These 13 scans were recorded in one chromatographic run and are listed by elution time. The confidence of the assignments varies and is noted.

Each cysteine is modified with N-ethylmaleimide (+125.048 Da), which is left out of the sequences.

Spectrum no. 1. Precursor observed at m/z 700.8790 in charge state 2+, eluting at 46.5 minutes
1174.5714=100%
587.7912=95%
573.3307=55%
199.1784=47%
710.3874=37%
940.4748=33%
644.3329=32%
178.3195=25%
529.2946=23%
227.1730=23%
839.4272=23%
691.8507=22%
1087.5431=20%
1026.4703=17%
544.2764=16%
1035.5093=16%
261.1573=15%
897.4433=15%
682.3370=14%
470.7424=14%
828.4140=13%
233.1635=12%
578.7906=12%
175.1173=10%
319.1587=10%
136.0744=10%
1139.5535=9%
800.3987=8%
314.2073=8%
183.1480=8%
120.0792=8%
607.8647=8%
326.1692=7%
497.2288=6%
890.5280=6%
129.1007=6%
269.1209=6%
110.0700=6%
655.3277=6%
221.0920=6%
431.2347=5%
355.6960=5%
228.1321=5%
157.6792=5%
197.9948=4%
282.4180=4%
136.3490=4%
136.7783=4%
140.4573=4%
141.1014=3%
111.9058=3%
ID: IISFTEHPSTIR, probability 99%
Cleavages seen: 8 of 11 | Neutral mass: 1399.743 Da
Fragment assignments:
* 110.0700 = imm(H)
* 120.0792 = imm(F)
* 175.1173 = y1
* 199.1784 = a2
* 227.1730 = b2
* 314.2073 = b3
* 355.6960 = y6^2+
* 470.7424 = y8^2+
* 544.2764 = y9^2+
* 573.3307 = y5
* 578.7906 = y10-H2O^2+
* 587.7912 = y10^2+
* 644.3329 = y11^2+
* 710.3874 = y6
* 828.4140 = b7
* 839.4272 = y7
* 940.4748 = y8
* 1087.5431 = y9
* 1174.5714 = y10

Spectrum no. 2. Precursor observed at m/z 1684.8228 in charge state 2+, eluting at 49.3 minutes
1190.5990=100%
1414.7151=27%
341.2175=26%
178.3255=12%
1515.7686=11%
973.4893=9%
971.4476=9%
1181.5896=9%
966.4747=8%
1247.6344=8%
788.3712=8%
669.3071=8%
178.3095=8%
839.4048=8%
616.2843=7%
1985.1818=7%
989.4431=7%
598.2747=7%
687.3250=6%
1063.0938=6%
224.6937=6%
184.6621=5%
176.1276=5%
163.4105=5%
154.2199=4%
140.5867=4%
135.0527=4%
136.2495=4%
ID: ADVASATATSNPPPSSQLSATPASSVSATTSNAPPK, probability 90%
Cleavages seen: 9 of 35 | Neutral mass: 3367.631 Da
Fragment assignments:
* 341.2175 = y3
* 598.2747 = b7-H2O
* 616.2843 = b7
* 669.3071 = b8-H2O
* 687.3250 = b8
* 788.3712 = b9
* 971.4476 = b11-H2O
* 973.4893 = y10
* 989.4431 = b11
* 1181.5896 = y25-H2O^2+
* 1190.5990 = y25^2+
* 1247.6344 = y26^2+
* 1414.7151 = y15
* 1515.7686 = y16

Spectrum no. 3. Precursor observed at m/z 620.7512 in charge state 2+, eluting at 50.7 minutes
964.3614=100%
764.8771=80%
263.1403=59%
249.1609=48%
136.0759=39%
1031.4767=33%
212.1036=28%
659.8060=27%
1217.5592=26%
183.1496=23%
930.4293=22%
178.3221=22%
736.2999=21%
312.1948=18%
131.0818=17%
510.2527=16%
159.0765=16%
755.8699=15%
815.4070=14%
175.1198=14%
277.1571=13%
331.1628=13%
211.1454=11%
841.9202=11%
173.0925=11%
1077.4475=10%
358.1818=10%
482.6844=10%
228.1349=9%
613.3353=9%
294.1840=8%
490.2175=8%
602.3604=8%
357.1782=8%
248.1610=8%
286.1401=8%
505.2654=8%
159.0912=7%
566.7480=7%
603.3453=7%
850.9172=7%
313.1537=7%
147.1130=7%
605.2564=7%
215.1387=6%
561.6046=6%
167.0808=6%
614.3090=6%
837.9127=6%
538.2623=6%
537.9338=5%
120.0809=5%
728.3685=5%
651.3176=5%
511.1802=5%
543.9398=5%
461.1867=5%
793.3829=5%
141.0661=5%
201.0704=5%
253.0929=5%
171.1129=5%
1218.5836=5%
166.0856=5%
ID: YLCMDEADR, probability 99%
Cleavages seen: 5 of 8 | Neutral mass: 1239.488 Da
Fragment assignments:
* 136.0759 = imm(Y)
* 175.1198 = y1
* 249.1609 = a2
* 277.1571 = b2
* 482.6844 = y7^2+
* 605.2564 = y5
* 736.2999 = y6
* 964.3614 = y7
* 1077.4475 = y8

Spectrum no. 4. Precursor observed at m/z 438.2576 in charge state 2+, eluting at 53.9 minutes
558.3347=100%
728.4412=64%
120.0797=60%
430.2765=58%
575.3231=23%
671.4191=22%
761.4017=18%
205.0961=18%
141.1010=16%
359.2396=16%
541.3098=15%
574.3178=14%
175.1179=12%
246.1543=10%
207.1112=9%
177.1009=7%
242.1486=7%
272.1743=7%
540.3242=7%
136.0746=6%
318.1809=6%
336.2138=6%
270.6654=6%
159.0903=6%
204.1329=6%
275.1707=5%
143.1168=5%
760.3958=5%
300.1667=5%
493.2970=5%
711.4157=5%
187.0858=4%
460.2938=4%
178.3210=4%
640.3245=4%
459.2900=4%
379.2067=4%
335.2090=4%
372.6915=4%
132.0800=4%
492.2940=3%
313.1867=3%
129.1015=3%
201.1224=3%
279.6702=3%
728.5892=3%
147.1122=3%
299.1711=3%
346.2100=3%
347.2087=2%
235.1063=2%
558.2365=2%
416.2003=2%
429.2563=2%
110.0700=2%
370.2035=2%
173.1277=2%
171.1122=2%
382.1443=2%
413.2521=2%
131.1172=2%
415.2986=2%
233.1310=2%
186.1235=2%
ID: FGIQALAR, probability 99%
Cleavages seen: 7 of 7 | Neutral mass: 874.501 Da
Fragment assignments:
* 120.0797 = imm(F)
* 143.1168 = internal GI-CO
* 171.1122 = internal GI
* 175.1179 = y1
* 177.1009 = a2
* 187.0858 = b2-H2O
* 205.0961 = b2
* 242.1486 = internal IQ
* 246.1543 = y2
* 279.6702 = y5^2+
* 299.1711 = internal GIQ
* 300.1667 = b3-H2O
* 313.1867 = internal IQA
* 318.1809 = b3
* 336.2138 = y6^2+
* 359.2396 = y3
* 413.2521 = y4-NH3
* 429.2563 = p-H2O^2+
* 430.2765 = y4
* 541.3098 = y5-NH3
* 558.3347 = y5
* 671.4191 = y6
* 711.4157 = y7-NH3
* 728.4412 = y7
Likely co-fragmented peptide: LWDLAAGK (2+, m/z 437.24): y1 147.1122, y2 204.1329, y3 275.1707, y4 346.2100, y5 459.2900, y6 574.3178, y7 760.3958

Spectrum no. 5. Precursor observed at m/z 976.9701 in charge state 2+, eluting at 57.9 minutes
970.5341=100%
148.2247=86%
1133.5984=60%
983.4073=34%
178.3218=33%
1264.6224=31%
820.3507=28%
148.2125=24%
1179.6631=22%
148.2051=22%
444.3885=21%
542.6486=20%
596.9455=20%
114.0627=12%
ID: YVMASHMYPAAQEVLSR, probability 60% / something unlisted, probability 40%
Neutral mass: 1951.926 Da
Fragment assignments:
* 820.3507 = b7
* 970.5341 = y9
* 983.4073 = b8
* 1133.5984 = y10

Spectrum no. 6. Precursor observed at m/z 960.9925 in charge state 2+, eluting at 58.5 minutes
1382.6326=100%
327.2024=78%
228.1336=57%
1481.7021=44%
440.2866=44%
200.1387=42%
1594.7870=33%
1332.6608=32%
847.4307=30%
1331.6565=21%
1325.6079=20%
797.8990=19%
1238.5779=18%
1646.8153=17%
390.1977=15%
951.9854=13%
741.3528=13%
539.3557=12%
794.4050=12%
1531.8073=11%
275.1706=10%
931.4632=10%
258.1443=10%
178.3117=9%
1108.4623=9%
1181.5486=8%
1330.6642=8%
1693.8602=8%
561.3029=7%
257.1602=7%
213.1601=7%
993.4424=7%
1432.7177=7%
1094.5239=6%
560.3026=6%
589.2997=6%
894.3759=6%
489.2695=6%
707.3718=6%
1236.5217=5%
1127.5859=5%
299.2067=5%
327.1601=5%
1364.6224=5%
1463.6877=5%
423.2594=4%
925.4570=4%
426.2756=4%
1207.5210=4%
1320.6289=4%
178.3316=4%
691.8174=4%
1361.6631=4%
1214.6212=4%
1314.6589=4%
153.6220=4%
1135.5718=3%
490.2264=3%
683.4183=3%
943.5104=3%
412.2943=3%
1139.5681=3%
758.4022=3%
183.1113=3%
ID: NIVLVGSGSYHSFAVDQK, probability 99%
Cleavages seen: 15 of 17 | Neutral mass: 1919.970 Da
Fragment assignments:
* 200.1387 = a2
* 213.1601 = internal IV
* 228.1336 = b2
* 257.1602 = y2-H2O
* 258.1443 = y2-NH3
* 275.1706 = y2
* 299.2067 = a3
* 327.2024 = b3
* 390.1977 = y3
* 412.2943 = a4
* 423.2594 = b4-NH3
* 440.2866 = b4
* 489.2695 = y4
* 539.3557 = b5
* 560.3026 = y5
* 691.8174 = y13^2+
* 707.3718 = y6
* 741.3528 = y14^2+
* 794.4050 = y7
* 797.8990 = y15^2+
* 847.4307 = y16^2+
* 931.4632 = y8
* 951.9854 = p-H2O^2+
* 1094.5239 = y9
* 1127.5859 = b11
* 1181.5486 = y10
* 1214.6212 = b12
* 1238.5779 = y11
* 1325.6079 = y12
* 1364.6224 = y13-H2O
* 1382.6326 = y13
* 1432.7177 = b14
* 1463.6877 = y14-H2O
* 1481.7021 = y14
* 1594.7870 = y15
* 1646.8153 = b16
* 1693.8602 = y16

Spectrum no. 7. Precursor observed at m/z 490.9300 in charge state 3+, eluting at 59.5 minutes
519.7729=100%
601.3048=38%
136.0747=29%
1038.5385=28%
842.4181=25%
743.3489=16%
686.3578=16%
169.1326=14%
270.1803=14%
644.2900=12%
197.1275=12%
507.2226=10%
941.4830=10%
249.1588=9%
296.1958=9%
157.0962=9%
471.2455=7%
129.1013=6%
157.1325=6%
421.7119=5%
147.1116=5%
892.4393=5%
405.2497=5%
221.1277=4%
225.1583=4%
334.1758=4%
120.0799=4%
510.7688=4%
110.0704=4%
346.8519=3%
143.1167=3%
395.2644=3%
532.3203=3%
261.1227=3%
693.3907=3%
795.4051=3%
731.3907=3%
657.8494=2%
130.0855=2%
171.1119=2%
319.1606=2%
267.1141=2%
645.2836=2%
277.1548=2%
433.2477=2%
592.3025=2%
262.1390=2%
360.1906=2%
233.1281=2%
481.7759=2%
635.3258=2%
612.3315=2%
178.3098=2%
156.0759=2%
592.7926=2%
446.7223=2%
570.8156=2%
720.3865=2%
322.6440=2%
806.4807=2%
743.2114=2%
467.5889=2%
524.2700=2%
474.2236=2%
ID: VGLYPVVVHGMGDK, probability 99%
Cleavages seen: 12 of 13 | Neutral mass: 1469.768 Da
Fragment assignments:
* 110.0704 = imm(H)
* 129.1013 = a2
* 130.0855 = y1-NH3
* 136.0747 = imm(Y)
* 143.1167 = internal GL-CO
* 147.1116 = y1
* 157.0962 = b2
* 169.1326 = internal PV-CO
* 171.1119 = internal GL
* 197.1275 = internal PV
* 233.1281 = internal YP-CO
* 249.1588 = internal LY-CO
* 261.1227 = internal YP
* 262.1390 = y2
* 270.1803 = b3
* 277.1548 = internal LY
* 296.1958 = internal PVV
* 319.1606 = y3
* 322.6440 = y6^2+
* 334.1758 = internal GLY
* 360.1906 = internal YPV
* 395.2644 = internal PVVV
* 405.2497 = a4
* 421.7119 = y8^2+
* 433.2477 = b4
* 471.2455 = y9^2+
* 507.2226 = y5
* 510.7688 = y10-H2O^2+
* 519.7729 = y10^2+
* 532.3203 = internal PVVVH
* 592.3025 = y11-H2O^2+
* 592.7926 = y11-NH3^2+
* 601.3048 = y11^2+
* 657.8494 = y12^2+
* 686.3578 = y13^2+
* 743.3489 = y7
* 842.4181 = y8
* 941.4830 = y9
* 1038.5385 = y10

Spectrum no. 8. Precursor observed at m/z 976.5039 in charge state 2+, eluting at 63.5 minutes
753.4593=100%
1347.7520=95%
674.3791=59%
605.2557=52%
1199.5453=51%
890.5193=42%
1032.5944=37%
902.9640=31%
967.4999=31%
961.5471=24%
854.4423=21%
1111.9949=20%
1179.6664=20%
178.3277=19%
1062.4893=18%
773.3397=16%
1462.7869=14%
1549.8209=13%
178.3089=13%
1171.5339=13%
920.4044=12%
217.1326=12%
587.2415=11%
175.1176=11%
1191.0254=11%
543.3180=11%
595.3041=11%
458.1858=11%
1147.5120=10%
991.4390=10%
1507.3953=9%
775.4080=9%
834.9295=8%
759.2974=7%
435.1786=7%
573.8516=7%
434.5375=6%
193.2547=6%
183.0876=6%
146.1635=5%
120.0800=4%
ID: FPSASDPAFAAHPISPLAR, probability 99%
Cleavages seen: 12 of 18 | Neutral mass: 1950.993 Da
Fragment assignments:
* 120.0800 = imm(F)
* 175.1176 = y1
* 217.1326 = a2
* 458.1858 = internal PSASD
* 543.3180 = y5
* 587.2415 = b6-H2O
* 605.2557 = b6
* 674.3791 = y13^2+
* 753.4593 = y7
* 773.3397 = b8
* 775.4080 = y15^2+
* 854.4423 = y17^2+
* 890.5193 = y8
* 902.9640 = y18^2+
* 920.4044 = b9
* 961.5471 = y9
* 967.4999 = p-H2O^2+
* 991.4390 = b10
* 1032.5944 = y10
* 1062.4893 = b11
* 1179.6664 = y11
* 1199.5453 = b12
* 1347.7520 = y13
* 1462.7869 = y14
* 1549.8209 = y15

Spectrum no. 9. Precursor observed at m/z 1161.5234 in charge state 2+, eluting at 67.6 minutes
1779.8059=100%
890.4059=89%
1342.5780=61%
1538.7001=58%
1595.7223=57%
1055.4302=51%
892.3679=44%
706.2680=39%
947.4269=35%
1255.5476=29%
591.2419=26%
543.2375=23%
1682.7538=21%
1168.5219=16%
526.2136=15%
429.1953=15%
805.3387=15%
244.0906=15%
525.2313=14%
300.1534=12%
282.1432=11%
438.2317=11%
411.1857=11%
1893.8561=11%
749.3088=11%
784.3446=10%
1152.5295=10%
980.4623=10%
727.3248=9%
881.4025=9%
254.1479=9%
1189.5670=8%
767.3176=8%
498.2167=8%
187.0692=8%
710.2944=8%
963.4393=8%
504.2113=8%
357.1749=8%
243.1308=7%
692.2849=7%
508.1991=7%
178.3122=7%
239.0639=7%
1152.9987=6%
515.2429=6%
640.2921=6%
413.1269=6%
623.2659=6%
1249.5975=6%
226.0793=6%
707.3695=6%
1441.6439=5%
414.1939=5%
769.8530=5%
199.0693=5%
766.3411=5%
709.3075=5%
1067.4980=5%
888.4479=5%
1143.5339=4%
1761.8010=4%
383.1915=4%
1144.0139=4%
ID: EGLENPSGPVSSIYSVDSCEK, probability 99%
Cleavages seen: 17 of 20 | Neutral mass: 2321.032 Da
Fragment assignments:
* 187.0692 = b2
* 226.0793 = internal EN-H2O
* 243.1308 = internal LE
* 244.0906 = internal EN
* 254.1479 = internal GPV
* 282.1432 = b3-H2O
* 300.1534 = b3
* 357.1749 = internal LEN
* 411.1857 = b4-H2O
* 414.1939 = internal GLEN
* 429.1953 = b4
* 438.2317 = internal PSGPV
* 504.2113 = y3
* 515.2429 = a5
* 525.2313 = b5-H2O
* 526.2136 = b5-NH3
* 543.2375 = b5
* 591.2419 = y4
* 623.2659 = b6-NH3
* 640.2921 = b6
* 706.2680 = y5
* 709.3075 = b7-H2O
* 710.2944 = b7-NH3
* 727.3248 = b7
* 766.3411 = b8-H2O
* 767.3176 = b8-NH3
* 769.8530 = y13^2+
* 784.3446 = b8
* 805.3387 = y6
* 881.4025 = b9
* 890.4059 = y16^2+
* 892.3679 = y7
* 947.4269 = y17^2+
* 963.4393 = b10-NH3
* 980.4623 = b10
* 1055.4302 = y8
* 1067.4980 = b11
* 1152.9987 = p-NH3^2+
* 1168.5219 = y9
* 1249.5975 = b13-H2O
* 1255.5476 = y10
* 1342.5780 = y11
* 1441.6439 = y12
* 1538.7001 = y13
* 1595.7223 = y14
* 1682.7538 = y15
* 1761.8010 = y16-H2O
* 1779.8059 = y16
* 1893.8561 = y17

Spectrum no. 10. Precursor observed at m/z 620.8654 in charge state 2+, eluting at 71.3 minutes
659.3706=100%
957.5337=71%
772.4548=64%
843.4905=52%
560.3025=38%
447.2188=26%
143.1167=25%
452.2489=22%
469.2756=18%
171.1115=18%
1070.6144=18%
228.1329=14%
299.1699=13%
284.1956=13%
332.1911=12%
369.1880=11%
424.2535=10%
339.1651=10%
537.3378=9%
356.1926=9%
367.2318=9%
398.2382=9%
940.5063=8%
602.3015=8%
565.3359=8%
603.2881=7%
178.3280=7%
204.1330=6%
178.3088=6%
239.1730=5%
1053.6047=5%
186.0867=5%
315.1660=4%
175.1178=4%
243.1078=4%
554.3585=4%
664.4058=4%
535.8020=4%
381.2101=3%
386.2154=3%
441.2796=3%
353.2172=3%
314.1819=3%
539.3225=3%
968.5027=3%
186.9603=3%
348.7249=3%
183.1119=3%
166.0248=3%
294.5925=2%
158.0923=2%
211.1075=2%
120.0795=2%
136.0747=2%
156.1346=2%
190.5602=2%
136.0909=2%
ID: GLLNAIVIDQGK, probability 99%
Cleavages seen: 9 of 11 | Neutral mass: 1239.716 Da
Fragment assignments:
* 143.1167 = a2
* 158.0923 = internal NA-CO
* 171.1115 = b2
* 186.0867 = internal NA
* 204.1330 = y2
* 228.1329 = internal LN
* 284.1956 = b3
* 299.1699 = internal LNA
* 314.1819 = y3-H2O
* 315.1660 = y3-NH3
* 332.1911 = y3
* 381.2101 = b4-NH3
* 398.2382 = b4
* 441.2796 = a5
* 447.2188 = y4
* 452.2489 = b5-NH3
* 469.2756 = b5
* 560.3025 = y5
* 565.3359 = b6-NH3
* 659.3706 = y6
* 664.4058 = b7-NH3
* 772.4548 = y7
* 843.4905 = y8
* 940.5063 = y9-NH3
* 957.5337 = y9
* 1070.6144 = y10

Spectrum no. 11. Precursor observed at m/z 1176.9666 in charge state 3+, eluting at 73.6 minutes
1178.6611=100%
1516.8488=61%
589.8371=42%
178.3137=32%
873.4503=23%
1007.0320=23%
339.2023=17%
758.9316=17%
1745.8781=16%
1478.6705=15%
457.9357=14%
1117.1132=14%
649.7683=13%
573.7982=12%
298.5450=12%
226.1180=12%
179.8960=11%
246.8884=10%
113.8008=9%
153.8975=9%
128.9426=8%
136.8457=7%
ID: SEPAASASPPRAPSATPGLPAVPQIPPGALQAQQLR, probability 60% / something unlisted, probability 40%
Neutral mass: 3527.878 Da
Fragment assignments:
* 226.1180 = internal PQ
* 339.2023 = internal PQI
* 589.8371 = y11^2+
* 758.9316 = y14^2+
* 873.4503 = b19^2+
* 1007.0320 = b22^2+
* 1178.6611 = y11
* 1516.8488 = y14
* 1745.8781 = b19

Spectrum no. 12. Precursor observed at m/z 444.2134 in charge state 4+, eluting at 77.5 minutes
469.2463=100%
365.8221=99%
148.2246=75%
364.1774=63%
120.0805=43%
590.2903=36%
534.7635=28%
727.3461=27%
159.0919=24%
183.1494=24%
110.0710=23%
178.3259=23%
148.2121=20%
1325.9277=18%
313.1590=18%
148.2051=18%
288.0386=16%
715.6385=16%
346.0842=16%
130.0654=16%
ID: FGTVDWMPIHFMHR, probability 90%
Cleavages seen: 4 of 13 | Neutral mass: 1772.824 Da
Fragment assignments:
* 110.0710 = imm(H)
* 120.0805 = imm(F)
* 159.0919 = imm(W)
* 364.1774 = y5^2+
* 469.2463 = y7^2+
* 534.7635 = y8^2+
* 590.2903 = y4
* 727.3461 = y5

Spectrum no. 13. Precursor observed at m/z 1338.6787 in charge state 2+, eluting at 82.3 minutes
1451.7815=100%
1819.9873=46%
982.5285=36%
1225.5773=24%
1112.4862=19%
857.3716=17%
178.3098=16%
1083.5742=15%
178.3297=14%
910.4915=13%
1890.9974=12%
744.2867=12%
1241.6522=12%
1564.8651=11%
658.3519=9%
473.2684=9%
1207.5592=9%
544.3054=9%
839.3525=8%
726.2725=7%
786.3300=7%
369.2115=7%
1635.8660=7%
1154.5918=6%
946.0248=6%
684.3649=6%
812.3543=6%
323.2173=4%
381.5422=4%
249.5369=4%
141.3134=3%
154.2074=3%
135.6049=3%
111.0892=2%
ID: LSDCLEAPSALPISATPNLNAPTQK, probability 90%
Cleavages seen: 10 of 24 | Neutral mass: 2675.343 Da
Fragment assignments:
* 369.2115 = internal PSAL
* 473.2684 = y4
* 544.3054 = y5
* 658.3519 = y6
* 786.3300 = b6
* 839.3525 = b7-H2O
* 857.3716 = b7
* 910.4915 = y18^2+
* 946.0248 = y19^2+
* 982.5285 = y9
* 1083.5742 = y10
* 1112.4862 = b10
* 1207.5592 = b11-H2O
* 1225.5773 = b11
* 1241.6522 = y12
* 1451.7815 = y14
* 1564.8651 = y15
* 1819.9873 = y18
* 1890.9974 = y19

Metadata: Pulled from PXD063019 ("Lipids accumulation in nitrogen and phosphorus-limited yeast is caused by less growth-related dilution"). Species in the dataset: Yarrowia lipolytica and Rhodotorula toruloides. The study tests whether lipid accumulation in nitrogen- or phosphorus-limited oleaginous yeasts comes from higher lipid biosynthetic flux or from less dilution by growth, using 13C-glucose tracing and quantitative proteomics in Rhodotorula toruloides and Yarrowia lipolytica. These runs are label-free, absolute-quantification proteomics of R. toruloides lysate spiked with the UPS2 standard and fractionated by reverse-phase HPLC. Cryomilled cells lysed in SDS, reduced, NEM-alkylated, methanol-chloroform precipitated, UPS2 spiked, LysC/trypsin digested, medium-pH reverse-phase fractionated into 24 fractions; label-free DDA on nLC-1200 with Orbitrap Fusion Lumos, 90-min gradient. Conditions of this sample: strain: IFO0880; material: cells; method: label-free data-dependent acquisition, Orbitrap Fusion Lumos. The digestion used trypsin. Which fragmentation method? HCD.